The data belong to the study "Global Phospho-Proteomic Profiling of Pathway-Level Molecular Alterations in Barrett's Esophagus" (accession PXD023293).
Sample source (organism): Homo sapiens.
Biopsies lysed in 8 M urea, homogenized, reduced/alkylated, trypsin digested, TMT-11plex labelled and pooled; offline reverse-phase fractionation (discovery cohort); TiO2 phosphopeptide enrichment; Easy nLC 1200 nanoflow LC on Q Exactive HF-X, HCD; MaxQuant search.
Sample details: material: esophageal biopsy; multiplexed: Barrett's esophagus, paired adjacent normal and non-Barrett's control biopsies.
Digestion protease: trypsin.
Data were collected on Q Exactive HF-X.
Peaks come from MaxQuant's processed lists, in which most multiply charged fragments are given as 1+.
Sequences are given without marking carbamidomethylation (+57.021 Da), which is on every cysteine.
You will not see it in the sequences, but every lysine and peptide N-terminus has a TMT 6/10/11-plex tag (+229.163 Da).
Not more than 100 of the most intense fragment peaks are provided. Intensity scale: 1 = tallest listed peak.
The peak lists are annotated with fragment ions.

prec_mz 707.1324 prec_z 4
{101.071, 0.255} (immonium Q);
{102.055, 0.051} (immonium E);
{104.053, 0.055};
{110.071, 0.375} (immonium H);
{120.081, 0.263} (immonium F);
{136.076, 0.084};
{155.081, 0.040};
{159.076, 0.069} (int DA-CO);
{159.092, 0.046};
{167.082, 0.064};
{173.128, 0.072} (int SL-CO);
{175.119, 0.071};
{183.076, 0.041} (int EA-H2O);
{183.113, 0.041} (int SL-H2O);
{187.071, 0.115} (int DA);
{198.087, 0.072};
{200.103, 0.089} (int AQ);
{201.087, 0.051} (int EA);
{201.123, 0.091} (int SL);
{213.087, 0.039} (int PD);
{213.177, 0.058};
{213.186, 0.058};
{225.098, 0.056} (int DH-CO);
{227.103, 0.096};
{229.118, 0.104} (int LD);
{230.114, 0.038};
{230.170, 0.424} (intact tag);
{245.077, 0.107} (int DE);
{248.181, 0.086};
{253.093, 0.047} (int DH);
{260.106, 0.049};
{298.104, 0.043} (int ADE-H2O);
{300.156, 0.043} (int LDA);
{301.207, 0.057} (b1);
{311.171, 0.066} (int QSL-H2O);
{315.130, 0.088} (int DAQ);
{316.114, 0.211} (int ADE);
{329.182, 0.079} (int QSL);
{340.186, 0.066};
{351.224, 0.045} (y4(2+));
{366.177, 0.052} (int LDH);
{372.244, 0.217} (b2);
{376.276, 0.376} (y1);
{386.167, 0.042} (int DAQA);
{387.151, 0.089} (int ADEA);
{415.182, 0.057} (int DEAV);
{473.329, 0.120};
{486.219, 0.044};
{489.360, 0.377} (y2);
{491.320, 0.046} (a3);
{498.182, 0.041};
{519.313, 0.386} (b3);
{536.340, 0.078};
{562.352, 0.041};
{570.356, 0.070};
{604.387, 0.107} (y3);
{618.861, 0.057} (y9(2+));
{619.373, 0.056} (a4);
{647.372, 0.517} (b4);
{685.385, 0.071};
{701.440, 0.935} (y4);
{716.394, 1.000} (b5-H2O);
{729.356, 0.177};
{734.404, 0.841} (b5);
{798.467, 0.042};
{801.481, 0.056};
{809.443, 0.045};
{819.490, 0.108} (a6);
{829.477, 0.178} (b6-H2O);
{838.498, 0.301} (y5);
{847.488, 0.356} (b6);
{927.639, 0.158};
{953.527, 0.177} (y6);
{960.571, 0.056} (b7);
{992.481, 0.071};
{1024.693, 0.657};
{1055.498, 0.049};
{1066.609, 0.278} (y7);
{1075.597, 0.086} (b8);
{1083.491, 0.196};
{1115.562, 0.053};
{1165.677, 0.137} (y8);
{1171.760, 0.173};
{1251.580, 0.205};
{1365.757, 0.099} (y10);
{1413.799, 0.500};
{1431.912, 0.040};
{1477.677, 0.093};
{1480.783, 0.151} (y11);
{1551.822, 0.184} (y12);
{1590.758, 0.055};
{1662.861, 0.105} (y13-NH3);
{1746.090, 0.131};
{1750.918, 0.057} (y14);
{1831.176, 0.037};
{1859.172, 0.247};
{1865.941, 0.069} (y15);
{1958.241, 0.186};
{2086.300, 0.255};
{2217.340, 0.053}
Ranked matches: {"AAFQSLLDAQADEAVLDHPDLK": "99%"}
Molecular formula: C120[13C]8H203N29[15N]2O40
Precursor mass error: -0.3 ppm
Intensity explained: 68%
Bond coverage: 20 of 21
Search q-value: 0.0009
From protein: COMM domain-containing protein 3 (COMMD3, Q9UBI1)
Taxon: Homo sapiens
Precursor neutral mass: 2824.500 Da